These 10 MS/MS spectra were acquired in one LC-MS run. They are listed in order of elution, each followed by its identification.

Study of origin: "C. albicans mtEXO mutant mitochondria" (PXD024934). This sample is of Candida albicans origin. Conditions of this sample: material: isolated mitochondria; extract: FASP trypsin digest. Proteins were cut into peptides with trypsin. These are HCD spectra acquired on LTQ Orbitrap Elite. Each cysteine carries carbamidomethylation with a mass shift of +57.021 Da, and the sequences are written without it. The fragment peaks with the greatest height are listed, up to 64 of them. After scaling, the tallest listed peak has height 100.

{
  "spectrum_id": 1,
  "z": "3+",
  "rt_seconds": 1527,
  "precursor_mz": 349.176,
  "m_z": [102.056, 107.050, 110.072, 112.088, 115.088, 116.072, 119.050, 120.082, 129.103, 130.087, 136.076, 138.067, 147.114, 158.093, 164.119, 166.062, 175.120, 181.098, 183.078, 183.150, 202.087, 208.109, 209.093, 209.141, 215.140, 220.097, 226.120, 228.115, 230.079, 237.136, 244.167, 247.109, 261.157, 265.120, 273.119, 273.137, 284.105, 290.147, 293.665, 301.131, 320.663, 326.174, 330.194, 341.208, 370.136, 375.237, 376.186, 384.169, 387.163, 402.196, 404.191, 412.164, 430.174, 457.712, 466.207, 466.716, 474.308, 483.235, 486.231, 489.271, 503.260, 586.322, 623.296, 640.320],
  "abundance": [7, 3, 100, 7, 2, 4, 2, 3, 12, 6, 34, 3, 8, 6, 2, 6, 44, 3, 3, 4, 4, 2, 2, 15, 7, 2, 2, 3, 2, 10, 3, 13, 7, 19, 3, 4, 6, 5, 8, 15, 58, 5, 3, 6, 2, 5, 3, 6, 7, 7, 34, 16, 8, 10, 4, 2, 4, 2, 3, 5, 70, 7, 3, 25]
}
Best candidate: IEYHVNDR
Probability: 99%
Matched intensity: 74%
Peak labels:
| m/z | ion |
|---|---|
| 102.056 | immonium E |
| 110.072 | immonium H |
| 112.088 | immonium R-NH3 |
| 136.076 | immonium Y |
| 158.093 | y1-NH3 |
| 175.120 | y1 |
| 209.141 | internal HV-CO |
| 215.140 | a2 |
| 230.079 | internal ND |
| 237.136 | internal HV |
| 273.119 | y2-NH3 |
| 273.137 | internal YH-CO |
| 290.147 | y2 |
| 301.131 | internal YH |
| 320.663 | y5²⁺ |
| 387.163 | y3-NH3 |
| 402.196 | y6²⁺ |
| 404.191 | y3 |
| 412.164 | internal EYH-H2O |
| 430.174 | internal EYH |
| 457.712 | y7-H2O²⁺ |
| 466.207 | internal HVND |
| 466.716 | y7²⁺ |
| 486.231 | y4-NH3 |
| 503.260 | y4 |
| 623.296 | y5-NH3 |
| 640.320 | y5 |

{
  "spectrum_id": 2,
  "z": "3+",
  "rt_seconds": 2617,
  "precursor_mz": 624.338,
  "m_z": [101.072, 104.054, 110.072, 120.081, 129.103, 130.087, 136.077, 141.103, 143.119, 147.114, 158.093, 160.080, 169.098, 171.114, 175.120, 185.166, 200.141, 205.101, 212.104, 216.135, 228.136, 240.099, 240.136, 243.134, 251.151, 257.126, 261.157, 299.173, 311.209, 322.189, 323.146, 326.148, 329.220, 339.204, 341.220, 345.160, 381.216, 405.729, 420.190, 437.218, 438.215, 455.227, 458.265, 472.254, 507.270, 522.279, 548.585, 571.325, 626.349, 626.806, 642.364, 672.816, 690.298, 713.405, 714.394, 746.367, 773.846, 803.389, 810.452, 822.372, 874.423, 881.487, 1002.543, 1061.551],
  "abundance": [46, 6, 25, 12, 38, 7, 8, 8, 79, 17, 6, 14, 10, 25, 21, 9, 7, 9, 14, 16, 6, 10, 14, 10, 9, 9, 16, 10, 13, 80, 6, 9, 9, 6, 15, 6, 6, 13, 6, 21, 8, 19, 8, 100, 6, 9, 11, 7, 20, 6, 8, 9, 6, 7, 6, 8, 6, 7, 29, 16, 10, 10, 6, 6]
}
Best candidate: GLQQQGQHLAPAAVPNNK
Probability: 99%
Matched intensity: 60%
Peak labels:
| m/z | ion |
|---|---|
| 101.072 | immonium Q |
| 110.072 | immonium H |
| 129.103 | y1-H2O |
| 130.087 | y1-NH3 |
| 143.119 | a2 |
| 147.114 | y1 |
| 171.114 | b2 |
| 240.136 | internal APA |
| 261.157 | y2 |
| 299.173 | b3 |
| 322.189 | internal HLA |
| 323.146 | internal GQH |
| 326.148 | internal PNN |
| 339.204 | internal PAAV |
| 405.729 | y8²⁺ |
| 455.227 | y4-NH3 |
| 472.254 | y4 |
| 522.279 | b10-H2O²⁺ |
| 571.325 | y5 |
| 642.364 | y6 |
| 713.405 | y7 |
| 810.452 | y8 |
| 881.487 | y9 |
| 1061.551 | b10 |

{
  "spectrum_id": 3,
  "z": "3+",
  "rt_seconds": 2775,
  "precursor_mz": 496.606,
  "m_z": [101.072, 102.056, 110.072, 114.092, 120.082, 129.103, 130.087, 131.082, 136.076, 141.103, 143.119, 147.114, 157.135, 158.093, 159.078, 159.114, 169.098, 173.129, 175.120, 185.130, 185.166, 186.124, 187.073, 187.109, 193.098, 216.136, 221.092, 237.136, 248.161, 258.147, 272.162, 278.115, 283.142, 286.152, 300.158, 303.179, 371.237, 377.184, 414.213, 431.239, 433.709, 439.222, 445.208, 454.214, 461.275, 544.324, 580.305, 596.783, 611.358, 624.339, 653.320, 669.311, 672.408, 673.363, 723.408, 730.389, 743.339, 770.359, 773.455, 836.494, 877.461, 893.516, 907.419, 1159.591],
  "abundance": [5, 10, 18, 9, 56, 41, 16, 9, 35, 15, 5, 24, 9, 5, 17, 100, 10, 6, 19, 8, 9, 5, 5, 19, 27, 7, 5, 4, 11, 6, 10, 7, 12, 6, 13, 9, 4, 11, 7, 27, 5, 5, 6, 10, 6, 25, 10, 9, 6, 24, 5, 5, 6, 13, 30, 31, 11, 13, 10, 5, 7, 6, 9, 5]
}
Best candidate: LSKPANFGEIQQR
Probability: 99%
Matched intensity: 31%
Peak labels:
| m/z | ion |
|---|---|
| 101.072 | immonium Q |
| 102.056 | immonium E |
| 120.082 | immonium F |
| 158.093 | y1-NH3 |
| 173.129 | a2 |
| 175.120 | y1 |
| 283.142 | internal PAN |
| 286.152 | y2-NH3 |
| 300.158 | internal GEI |
| 303.179 | y2 |
| 414.213 | y3-NH3 |
| 431.239 | y3 |
| 544.324 | y4 |
| 580.305 | y10²⁺ |
| 611.358 | b6 |
| 673.363 | y5 |
| 730.389 | y6 |
| 877.461 | y7 |
| 1159.591 | y10 |

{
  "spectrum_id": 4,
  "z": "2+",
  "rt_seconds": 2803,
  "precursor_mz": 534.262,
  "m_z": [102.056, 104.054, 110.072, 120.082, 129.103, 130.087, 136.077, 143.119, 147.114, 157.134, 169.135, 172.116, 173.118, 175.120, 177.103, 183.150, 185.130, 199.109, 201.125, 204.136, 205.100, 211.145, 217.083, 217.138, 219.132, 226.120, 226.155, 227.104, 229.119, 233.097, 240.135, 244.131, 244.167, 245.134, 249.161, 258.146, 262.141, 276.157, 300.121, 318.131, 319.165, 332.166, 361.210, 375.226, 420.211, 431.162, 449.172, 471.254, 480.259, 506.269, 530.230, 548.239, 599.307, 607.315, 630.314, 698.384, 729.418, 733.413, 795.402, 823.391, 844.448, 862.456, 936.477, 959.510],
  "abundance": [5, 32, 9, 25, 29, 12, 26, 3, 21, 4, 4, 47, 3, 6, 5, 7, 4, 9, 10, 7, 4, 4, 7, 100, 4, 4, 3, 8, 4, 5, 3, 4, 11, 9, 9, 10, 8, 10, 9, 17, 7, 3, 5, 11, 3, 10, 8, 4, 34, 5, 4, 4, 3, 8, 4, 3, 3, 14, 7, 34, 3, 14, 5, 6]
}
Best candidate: MISETMVEK
Probability: 99%
Matched intensity: 46%
Peak labels:
| m/z | ion |
|---|---|
| 102.056 | immonium E |
| 104.054 | immonium M |
| 129.103 | y1-H2O |
| 130.087 | y1-NH3 |
| 147.114 | y1 |
| 217.138 | a2 |
| 245.134 | b2 |
| 258.146 | y2-H2O |
| 276.157 | y2 |
| 300.121 | internal SET-H2O |
| 318.131 | internal SET |
| 332.166 | b3 |
| 375.226 | y3 |
| 449.172 | internal SETM |
| 506.269 | y4 |
| 607.315 | y5 |
| 823.391 | y7 |
| 936.477 | y8 |

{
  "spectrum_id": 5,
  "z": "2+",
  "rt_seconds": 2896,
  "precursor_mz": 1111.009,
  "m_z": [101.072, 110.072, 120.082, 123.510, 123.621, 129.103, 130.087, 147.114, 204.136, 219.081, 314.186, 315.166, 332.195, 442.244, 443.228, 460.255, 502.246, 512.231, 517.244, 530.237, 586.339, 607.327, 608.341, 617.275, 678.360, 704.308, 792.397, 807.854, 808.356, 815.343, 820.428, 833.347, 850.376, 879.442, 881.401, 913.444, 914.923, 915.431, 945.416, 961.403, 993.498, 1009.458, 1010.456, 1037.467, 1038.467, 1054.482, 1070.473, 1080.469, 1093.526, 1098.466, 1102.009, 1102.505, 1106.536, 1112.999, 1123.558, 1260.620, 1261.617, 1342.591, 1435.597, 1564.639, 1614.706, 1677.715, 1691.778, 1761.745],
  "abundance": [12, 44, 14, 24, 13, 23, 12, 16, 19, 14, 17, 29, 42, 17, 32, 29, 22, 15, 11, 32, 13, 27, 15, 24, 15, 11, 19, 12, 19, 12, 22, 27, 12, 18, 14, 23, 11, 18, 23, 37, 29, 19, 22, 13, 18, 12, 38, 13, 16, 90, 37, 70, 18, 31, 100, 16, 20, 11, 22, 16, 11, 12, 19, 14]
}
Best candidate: FGTSHSSEQHPFSNAFQQGK
Probability: 99%
Matched intensity: 79%
Peak labels:
| m/z | ion |
|---|---|
| 101.072 | immonium Q |
| 110.072 | immonium H |
| 120.082 | immonium F |
| 129.103 | y1-H2O |
| 130.087 | y1-NH3 |
| 147.114 | y1 |
| 204.136 | y2 |
| 314.186 | y3-H2O |
| 315.166 | y3-NH3 |
| 332.195 | y3 |
| 442.244 | y4-H2O |
| 443.228 | y4-NH3 |
| 460.255 | y4 |
| 502.246 | a5 |
| 512.231 | b5-H2O |
| 517.244 | internal PFSNA |
| 530.237 | b5 |
| 607.327 | y5 |
| 617.275 | b6 |
| 678.360 | y6 |
| 704.308 | b7 |
| 792.397 | y7 |
| 807.854 | b15²⁺ |
| 808.356 | b15²⁺ iso1 |
| 815.343 | b8-H2O |
| 833.347 | b8 |
| 879.442 | y8 |
| 881.401 | b16²⁺ |
| 914.923 | y16²⁺ |
| 915.431 | y16²⁺ iso1 |
| 945.416 | b17²⁺ |
| 961.403 | b9 |
| 1009.458 | b18²⁺ |
| 1037.467 | y19²⁺ |
| 1070.473 | a10 |
| 1080.469 | b10-H2O |
| 1098.466 | b10 |
| 1102.009 | parent-H2O²⁺ |
| 1102.505 | parent-NH3²⁺ |
| 1106.536 | y10-NH3 |
| 1123.558 | y10 |
| 1260.620 | y11 |
| 1261.617 | y11 iso1 |
| 1342.591 | b12 |
| 1614.706 | b15 |
| 1691.778 | y15 |
| 1761.745 | b16 |

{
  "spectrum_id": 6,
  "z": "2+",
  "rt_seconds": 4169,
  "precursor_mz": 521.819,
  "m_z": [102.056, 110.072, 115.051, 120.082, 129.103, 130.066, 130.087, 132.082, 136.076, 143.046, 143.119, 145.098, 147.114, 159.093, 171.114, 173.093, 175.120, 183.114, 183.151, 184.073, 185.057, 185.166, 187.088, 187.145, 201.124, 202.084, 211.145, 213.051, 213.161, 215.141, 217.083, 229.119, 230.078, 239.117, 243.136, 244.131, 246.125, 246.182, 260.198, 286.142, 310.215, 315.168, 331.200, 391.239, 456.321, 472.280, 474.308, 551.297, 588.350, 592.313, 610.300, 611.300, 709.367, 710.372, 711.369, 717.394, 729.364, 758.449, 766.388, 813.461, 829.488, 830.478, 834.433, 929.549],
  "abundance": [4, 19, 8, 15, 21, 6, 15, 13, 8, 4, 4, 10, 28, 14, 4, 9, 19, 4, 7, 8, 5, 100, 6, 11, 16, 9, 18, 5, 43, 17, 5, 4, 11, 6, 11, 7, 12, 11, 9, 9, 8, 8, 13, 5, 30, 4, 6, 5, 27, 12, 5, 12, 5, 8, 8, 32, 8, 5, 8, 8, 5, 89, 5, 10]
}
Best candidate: LVLENSIVR
Probability: 99%
Matched intensity: 39%
Peak labels:
| m/z | ion |
|---|---|
| 102.056 | immonium E |
| 175.120 | y1 |
| 185.166 | a2 |
| 213.161 | b2 |
| 315.168 | internal NSI |
| 474.308 | y4 |
| 588.350 | y5 |
| 717.394 | y6 |
| 830.478 | y7 |
| 929.549 | y8 |

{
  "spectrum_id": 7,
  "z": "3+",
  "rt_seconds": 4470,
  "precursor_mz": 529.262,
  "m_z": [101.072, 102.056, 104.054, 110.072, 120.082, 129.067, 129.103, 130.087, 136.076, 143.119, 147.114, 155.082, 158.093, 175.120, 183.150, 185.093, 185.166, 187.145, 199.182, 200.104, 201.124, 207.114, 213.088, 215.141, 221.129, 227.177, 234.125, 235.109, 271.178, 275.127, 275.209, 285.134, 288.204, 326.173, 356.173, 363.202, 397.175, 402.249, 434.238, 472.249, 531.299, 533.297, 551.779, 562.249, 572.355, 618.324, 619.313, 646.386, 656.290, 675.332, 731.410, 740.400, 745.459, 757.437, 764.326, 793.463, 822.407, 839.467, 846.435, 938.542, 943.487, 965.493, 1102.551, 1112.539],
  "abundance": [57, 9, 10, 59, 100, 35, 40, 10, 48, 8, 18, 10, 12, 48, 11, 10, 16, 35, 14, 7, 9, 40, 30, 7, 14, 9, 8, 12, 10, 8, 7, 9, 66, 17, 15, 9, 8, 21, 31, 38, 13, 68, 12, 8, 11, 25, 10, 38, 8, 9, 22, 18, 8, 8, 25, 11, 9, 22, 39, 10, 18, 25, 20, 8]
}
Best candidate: GAAFHHGDFLMNLR
Probability: 99%
Matched intensity: 37%
Peak labels:
| m/z | ion |
|---|---|
| 101.072 | a2 |
| 104.054 | immonium M |
| 110.072 | immonium H |
| 120.082 | immonium F |
| 129.067 | b2 |
| 158.093 | y1-NH3 |
| 175.120 | y1 |
| 200.104 | b3 |
| 271.178 | y2-NH3 |
| 288.204 | y2 |
| 356.173 | internal AFH |
| 397.175 | b8²⁺ |
| 402.249 | y3 |
| 551.779 | y9²⁺ |
| 965.493 | y8 |
| 1102.551 | y9 |
Probably co-isolated: ASGLKPDAVVLVATSR/3 at m/z 528.64, with y3 363.202, y4 434.238, b8 740.400, y7 745.459, b9 839.467, b10 938.542

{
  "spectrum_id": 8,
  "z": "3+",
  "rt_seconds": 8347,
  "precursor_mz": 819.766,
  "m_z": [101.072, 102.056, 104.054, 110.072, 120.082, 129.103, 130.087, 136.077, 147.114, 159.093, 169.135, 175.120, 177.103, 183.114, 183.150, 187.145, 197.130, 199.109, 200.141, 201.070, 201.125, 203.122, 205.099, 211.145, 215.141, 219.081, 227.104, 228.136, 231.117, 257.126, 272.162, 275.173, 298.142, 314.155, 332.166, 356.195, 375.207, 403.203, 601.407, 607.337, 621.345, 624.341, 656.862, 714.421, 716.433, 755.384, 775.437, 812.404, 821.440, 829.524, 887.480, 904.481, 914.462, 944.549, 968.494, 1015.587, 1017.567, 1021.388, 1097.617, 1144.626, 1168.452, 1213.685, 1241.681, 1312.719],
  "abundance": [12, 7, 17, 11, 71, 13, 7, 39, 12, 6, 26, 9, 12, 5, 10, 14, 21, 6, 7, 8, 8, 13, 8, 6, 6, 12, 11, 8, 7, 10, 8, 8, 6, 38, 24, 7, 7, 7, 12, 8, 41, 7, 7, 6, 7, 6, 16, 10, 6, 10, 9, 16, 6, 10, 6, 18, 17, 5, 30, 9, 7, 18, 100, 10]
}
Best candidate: QVADPLMGVGFEPVIEGQTTIGAK
Probability: 90%
Matched intensity: 30%
Peak labels:
| m/z | ion |
|---|---|
| 101.072 | a1 |
| 102.056 | immonium E |
| 104.054 | immonium M |
| 120.082 | immonium F |
| 129.103 | y1-H2O |
| 130.087 | y1-NH3 |
| 147.114 | y1 |
| 200.141 | a2 |
| 201.125 | y2-NH3 |
| 228.136 | b2 |
| 272.162 | internal TIG |
| 275.173 | y3 |
| 624.341 | b6 |
| 755.384 | b7 |
| 775.437 | y8 |
| 812.404 | b8 |
| 904.481 | y9 |
| 968.494 | b10 |
| 1017.567 | y10 |
| 1213.685 | y12 |

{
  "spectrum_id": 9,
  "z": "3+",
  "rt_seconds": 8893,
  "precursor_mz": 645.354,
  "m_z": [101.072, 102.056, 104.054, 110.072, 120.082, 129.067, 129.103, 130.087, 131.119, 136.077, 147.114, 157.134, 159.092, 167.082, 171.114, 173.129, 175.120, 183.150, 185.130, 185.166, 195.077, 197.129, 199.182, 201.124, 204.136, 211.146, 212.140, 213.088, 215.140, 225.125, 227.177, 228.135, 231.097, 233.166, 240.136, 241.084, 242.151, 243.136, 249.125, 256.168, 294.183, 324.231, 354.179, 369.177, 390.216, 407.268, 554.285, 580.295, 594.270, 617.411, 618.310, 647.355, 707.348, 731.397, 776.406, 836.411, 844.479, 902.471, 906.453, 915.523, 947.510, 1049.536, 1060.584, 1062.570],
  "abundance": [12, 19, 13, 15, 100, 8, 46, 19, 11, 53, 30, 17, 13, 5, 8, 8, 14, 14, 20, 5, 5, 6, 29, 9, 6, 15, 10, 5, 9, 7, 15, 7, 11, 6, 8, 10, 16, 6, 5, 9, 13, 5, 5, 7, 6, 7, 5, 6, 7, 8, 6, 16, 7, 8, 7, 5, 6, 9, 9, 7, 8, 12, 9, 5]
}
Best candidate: NDNHIIQAIALLDQLDK
Probability: 99%
Matched intensity: 23%
Peak labels:
| m/z | ion |
|---|---|
| 101.072 | immonium Q |
| 110.072 | immonium H |
| 129.103 | y1-H2O |
| 130.087 | y1-NH3 |
| 147.114 | y1 |
| 243.136 | y4-H2O²⁺ |
| 354.179 | b6²⁺ |
| 594.270 | b5 |
| 618.310 | y5 |
| 707.348 | b6 |
| 731.397 | y6 |
| 844.479 | y7 |
| 906.453 | b8 |
| 915.523 | y8 |

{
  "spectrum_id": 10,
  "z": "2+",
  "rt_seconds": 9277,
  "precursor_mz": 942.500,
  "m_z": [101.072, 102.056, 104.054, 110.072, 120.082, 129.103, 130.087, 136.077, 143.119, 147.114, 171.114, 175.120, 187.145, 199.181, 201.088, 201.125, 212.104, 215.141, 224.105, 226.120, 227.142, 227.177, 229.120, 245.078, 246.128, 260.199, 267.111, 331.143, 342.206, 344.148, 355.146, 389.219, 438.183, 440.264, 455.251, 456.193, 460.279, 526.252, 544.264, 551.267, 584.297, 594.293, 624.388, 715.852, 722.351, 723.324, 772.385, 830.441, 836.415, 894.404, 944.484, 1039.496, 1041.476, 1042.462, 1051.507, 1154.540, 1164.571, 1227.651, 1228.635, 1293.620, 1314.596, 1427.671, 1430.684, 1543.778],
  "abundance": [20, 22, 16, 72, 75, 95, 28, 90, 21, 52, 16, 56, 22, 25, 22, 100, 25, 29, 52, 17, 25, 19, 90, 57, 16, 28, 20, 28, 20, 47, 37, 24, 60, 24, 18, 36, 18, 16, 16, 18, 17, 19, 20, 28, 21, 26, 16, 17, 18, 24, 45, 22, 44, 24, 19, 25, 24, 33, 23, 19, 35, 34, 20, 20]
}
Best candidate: DLLDSLDNFNLALGHVK
Probability: 99%
Matched intensity: 32%
Peak labels:
| m/z | ion |
|---|---|
| 110.072 | immonium H |
| 120.082 | immonium F |
| 129.103 | y1-H2O |
| 130.087 | y1-NH3 |
| 147.114 | y1 |
| 201.125 | a2 |
| 229.120 | b2 |
| 342.206 | b3 |
| 440.264 | y4 |
| 526.252 | b5-H2O |
| 544.264 | b5 |
| 624.388 | y6 |
| 772.385 | b7 |
| 1227.651 | y11 |